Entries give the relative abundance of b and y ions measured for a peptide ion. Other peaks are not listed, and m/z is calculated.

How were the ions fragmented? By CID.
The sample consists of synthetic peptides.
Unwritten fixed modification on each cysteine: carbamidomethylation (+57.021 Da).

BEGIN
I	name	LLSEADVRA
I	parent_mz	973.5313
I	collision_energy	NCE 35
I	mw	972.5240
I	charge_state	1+
<314.207, 5> = b3
<345.224, 1000> = y3
<443.250, 32> = b4
<460.251, 47> = y4
<514.287, 31> = b5
<531.289, 175> = y5
<629.314, 56> = b6
<660.331, 28> = y6
<728.383, 34> = b7
<747.363, 35> = y7
<860.447, 20> = y8
<884.484, 553> = b8
END

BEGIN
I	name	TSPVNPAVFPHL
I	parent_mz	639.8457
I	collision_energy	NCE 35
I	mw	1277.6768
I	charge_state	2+
<189.087, 2> = b2
<269.161, 39> = y2
<286.140, 2> = b3
<342.197, 2> = y6++
<366.214, 25> = y3
<385.208, 18> = b4
<390.724, 1> = y7++
<447.745, 7> = y8++
<497.279, 1> = y9++
<499.251, 42> = b5
<513.282, 200> = y4
<545.806, 1000> = y10++
<574.298, 23> = b11++
<589.322, 18> = y11++
<596.304, 8> = b6
<612.350, 24> = y5
<667.341, 7> = b7
<683.388, 7> = y6
<766.409, 147> = b8
<780.440, 173> = y7
<894.483, 77> = y8
<913.478, 17> = b9
<993.552, 9> = y9
<1010.531, 2> = b10
<1090.604, 34> = y10
<1147.589, 1> = b11
END

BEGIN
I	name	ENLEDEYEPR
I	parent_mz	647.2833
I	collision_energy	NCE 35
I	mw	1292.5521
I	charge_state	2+
<244.093, 81> = b2
<272.172, 1000> = y2
<347.164, 5> = y5++
<357.177, 56> = b3
<401.214, 603> = y3
<469.199, 105> = y7++
<486.219, 71> = b4
<525.741, 146> = y8++
<564.278, 571> = y4
<582.762, 40> = y9++
<601.246, 62> = b5
<693.320, 337> = y5
<730.289, 48> = b6
<808.347, 890> = y6
<893.352, 92> = b7
<937.390, 450> = y7
<1022.395, 200> = b8
<1050.474, 211> = y8
<1119.448, 15> = b9
<1164.517, 28> = y9
END

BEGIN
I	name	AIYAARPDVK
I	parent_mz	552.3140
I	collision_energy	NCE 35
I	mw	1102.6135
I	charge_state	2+
<185.128, 336> = b2
<246.181, 462> = y2
<343.203, 4> = y6++
<348.192, 34> = b3
<361.208, 4> = y3
<372.214, 1> = b7++
<378.722, 13> = y7++
<419.229, 17> = b4
<429.727, 24> = b8++
<458.261, 49> = y4
<460.253, 266> = y8++
<479.261, 13> = b9++
<490.266, 9> = b5
<516.795, 32> = y9++
<614.362, 35> = y5
<646.367, 78> = b6
<685.399, 82> = y6
<743.420, 1> = b7
<756.436, 91> = y7
<858.447, 1000> = b8
<919.500, 147> = y8
<957.515, 77> = b9
<1032.584, 1> = y9
END